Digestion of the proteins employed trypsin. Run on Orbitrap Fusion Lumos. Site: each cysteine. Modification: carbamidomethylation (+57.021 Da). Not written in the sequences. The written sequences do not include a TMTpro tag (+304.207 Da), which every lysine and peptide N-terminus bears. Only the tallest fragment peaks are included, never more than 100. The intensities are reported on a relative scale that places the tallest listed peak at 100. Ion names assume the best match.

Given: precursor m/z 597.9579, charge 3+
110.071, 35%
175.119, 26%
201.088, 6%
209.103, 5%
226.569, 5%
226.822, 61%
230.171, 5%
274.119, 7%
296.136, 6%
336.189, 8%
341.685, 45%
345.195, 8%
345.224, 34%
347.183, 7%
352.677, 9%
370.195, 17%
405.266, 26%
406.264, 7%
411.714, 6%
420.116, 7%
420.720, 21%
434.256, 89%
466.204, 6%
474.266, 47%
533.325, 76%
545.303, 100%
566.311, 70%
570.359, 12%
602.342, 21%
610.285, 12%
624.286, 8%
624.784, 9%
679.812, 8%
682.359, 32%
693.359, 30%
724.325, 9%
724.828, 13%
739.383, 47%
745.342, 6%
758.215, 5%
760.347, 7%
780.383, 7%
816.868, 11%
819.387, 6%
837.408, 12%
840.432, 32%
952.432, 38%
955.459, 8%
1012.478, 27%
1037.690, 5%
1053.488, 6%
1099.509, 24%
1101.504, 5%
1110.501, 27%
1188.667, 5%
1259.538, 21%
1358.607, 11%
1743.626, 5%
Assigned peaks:
- y1 +R, 175.12
- y3 +AV, 345.22
- y4 +E, 474.27
- y5 +A, 545.30
- y6 +H, 682.36
- y6 2+, 341.69
- y7 +G, 739.38
- y7 2+, 370.20
- y8 +T, 840.43
- y8 2+, 420.72
- y9 +D, 955.46
- y10 +G, 1012.48
- y11 +S, 1099.51
- y12 +C, 1259.54
- y13 +V, 1358.61
- y13 2+, 679.81
- b1 +E, 434.26
- b2 +V, 533.33
- b3 +C, 693.36
- b4 +S, 780.38
- b5 +G, 837.41
- b6 +D, 952.43
- b7 +T, 1053.49
- b8 +G, 1110.50
- b9 2+ +H, 624.29
- b11 2+ +AE, 724.33
- y8-H2O 2+, 411.71
- a1, 406.26
- int. AE, 201.09
- int. HA, 209.10
- int. TGH, 296.14
- int. CSGD, 420.12
- H immonium, 110.07
- b9 2+ M+1, 624.78
- b11 2+ M+1, 724.83
Proposed peptides: {"EVCSGDTGHAEAVR": "very strong, 99%"}
Mods: only the fixed ones; Molecular formula: C66[13C]7H119N21[15N]2O27S; Theoretical neutral mass: 1790.8542 Da; Precursor mass error: -1.3 ppm; Intensity explained: 74%; Measured neutral mass: 1790.852 Da